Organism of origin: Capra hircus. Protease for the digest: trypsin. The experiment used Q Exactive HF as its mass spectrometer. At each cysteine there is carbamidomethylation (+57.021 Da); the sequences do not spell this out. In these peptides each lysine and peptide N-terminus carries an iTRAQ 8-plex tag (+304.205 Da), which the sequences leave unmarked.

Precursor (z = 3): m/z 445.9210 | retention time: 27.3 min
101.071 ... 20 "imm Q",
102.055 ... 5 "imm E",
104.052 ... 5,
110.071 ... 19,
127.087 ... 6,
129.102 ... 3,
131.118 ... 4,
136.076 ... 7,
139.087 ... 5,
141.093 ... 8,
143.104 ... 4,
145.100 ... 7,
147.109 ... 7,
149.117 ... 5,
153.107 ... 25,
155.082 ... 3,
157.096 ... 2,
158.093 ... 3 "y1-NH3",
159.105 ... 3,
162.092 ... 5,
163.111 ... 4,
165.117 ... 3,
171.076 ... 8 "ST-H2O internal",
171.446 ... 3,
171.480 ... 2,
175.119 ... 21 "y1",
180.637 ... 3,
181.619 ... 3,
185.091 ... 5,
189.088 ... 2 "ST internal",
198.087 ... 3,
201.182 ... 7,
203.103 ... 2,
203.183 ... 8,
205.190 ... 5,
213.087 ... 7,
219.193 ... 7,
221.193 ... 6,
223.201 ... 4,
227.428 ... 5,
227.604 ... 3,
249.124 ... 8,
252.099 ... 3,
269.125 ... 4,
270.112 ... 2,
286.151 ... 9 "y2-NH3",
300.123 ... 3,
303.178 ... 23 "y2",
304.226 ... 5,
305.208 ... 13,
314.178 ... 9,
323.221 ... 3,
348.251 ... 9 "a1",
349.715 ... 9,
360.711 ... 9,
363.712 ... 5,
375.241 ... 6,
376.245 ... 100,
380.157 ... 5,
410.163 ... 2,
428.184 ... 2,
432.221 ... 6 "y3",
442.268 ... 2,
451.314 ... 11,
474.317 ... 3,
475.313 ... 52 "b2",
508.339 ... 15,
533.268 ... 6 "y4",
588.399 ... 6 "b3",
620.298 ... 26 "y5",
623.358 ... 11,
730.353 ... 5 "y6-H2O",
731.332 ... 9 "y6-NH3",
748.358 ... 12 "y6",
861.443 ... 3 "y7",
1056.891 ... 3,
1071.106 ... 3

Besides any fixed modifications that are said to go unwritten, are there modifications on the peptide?
No.

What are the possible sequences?
#1 AVLQSTEQR (confidence 0.99)

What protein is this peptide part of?
Leucine-rich repeat flightless-interacting protein 1 (A0A8C2RDZ5), residues 521 to 529; the same sequence is also encoded elsewhere (other genes: 9).

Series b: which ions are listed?
b2 and b3.

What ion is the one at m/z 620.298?
m/z 620.298 is due to y5, that is, the last 5 residues (STEQR), charge 1+.

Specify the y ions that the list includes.
y1, y2, y3, y4, y5, y6 and y7.